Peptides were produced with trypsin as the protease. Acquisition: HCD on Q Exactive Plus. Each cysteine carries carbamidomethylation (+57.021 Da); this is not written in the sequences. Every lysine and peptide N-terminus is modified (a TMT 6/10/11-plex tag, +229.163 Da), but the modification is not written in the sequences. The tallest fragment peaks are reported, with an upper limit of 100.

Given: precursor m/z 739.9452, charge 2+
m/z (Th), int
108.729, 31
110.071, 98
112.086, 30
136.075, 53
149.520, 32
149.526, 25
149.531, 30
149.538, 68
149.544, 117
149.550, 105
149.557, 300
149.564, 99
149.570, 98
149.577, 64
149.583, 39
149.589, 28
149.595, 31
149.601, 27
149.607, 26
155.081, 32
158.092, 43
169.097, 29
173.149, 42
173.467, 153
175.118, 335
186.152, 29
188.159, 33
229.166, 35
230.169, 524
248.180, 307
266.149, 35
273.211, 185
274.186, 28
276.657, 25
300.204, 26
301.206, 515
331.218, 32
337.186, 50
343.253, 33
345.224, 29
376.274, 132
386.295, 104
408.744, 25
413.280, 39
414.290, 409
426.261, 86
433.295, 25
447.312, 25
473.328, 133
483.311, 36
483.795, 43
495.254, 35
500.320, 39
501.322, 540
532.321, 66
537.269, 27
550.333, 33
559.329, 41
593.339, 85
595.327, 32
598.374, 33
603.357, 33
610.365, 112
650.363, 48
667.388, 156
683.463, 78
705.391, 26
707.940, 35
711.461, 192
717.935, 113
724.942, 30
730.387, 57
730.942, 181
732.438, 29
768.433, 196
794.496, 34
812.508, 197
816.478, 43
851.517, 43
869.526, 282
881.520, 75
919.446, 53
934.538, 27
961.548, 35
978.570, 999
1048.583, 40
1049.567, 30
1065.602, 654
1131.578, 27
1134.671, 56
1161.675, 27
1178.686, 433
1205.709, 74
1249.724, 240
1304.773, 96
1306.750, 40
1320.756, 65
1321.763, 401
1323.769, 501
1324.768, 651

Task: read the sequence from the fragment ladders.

The precursor ion (m/z 739.9452, charge 2+) has a neutral mass of 1477.876 Da.

Reading from the C-terminal end, the y series starts at water plus a proton (19.018):
y1 175.118: +156.100 = R
y2 274.186: +99.068 = V
y3 345.224: +71.038 = A
y? 610.365: +265.141 = a stretch of undetermined residues
y? 667.388: +57.023 = G
y? 768.433: +101.045 = T
y? 881.520: +113.087 = L/I
y? 978.570: +97.050 = P
y? 1065.602: +87.032 = S
y? 1178.686: +113.084 = L/I
Beyond the last y ion, up to the whole peptide (MH+): 300.20 = A with the terminal +229.16

The b series goes from the N-terminus, and its starting value is a proton (1.007):
b1 301.206: +300.199 = A with the terminal +229.16
b2 414.290: +113.084 = L/I
b3 501.322: +87.032 = S
b4 598.374: +97.052 = P
b5 711.461: +113.087 = L/I
b6 812.508: +101.047 = T
b7 869.526: +57.018 = G
b? 1134.671: +265.145 = a stretch of undetermined residues
b? 1205.709: +71.038 = A
b? 1304.773: +99.064 = V
Remaining mass between the last b ion and MH+ - H2O: 156.10 = R

What the steps support is ALSPLTG<gap 265.145>AVR; they leave the rest open. Leu and Ile weigh the same, so both are written L.

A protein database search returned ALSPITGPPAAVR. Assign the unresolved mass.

- PPA: calculated 265.143, observed 265.145
Total: 1477.882 Da calculated, 1477.876 Da from the precursor.

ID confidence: 0.99
Annotation:
112.086	immonium R-17
155.081	internal GP
158.092	y1-17
169.097	internal PA
175.118	y1
230.169	intact tag
266.149	internal PPA
273.211	a1
274.186	y2
301.206	b1
337.186	internal PPAA
345.224	y3
386.295	a2
414.290	b2
473.328	a3
483.311	b3-18
501.322	b3
593.339	y6-17
598.374	b4
610.365	y6
650.363	y7-17
667.388	y7
683.463	a5
711.461	b5
730.942	prec-18^2
768.433	y8
794.496	b6-18
812.508	b6
851.517	b7-18
869.526	b7
881.520	y9
961.548	y10-17
978.570	y10
1048.583	y11-17
1065.602	y11
1134.671	b10
1178.686	y12
1205.709	b11
1304.773	b12